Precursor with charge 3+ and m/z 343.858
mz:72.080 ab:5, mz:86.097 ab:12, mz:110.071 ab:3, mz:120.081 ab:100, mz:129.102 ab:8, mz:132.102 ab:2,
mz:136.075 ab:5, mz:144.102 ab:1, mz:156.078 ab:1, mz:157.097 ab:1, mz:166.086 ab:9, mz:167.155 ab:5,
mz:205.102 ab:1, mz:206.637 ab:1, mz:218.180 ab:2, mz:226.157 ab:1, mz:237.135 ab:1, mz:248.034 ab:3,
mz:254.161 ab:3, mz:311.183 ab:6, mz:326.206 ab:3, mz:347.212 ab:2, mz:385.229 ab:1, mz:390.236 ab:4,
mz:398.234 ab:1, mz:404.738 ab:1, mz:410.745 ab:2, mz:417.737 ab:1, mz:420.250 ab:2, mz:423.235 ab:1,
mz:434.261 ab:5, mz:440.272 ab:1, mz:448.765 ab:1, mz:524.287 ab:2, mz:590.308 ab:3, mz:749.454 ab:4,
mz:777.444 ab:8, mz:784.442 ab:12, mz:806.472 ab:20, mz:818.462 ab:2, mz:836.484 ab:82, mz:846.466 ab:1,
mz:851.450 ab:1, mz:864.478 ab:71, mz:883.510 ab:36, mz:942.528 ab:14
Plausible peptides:
1. SPRVPRGGGF: high
Monoisotopic mass: 1028.5516 Da | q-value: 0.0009 | Source protein: Seizure 6-like protein 2 (SEZ6L2, Q6UXD5) | Neutral mass: 1028.552 Da | Residues the ladder does not order: R3-V4, P5-R6
Ions assigned: immonium V 72.080, immonium F 120.081, a2 157.097, y1 166.086, int. PR 254.161, int. PRG 311.183, b6^2 347.212, y8^2 423.235, y6 590.308, a9 836.484, b9-H2O 846.466, b9 864.478, y9 942.528

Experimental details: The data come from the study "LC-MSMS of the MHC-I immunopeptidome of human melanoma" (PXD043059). The analysed material came from Homo sapiens. Recorded for this sample: extract: MHC class I immunoprecipitated peptides. The peptides were measured without protease digestion. The instrument was orbitrap.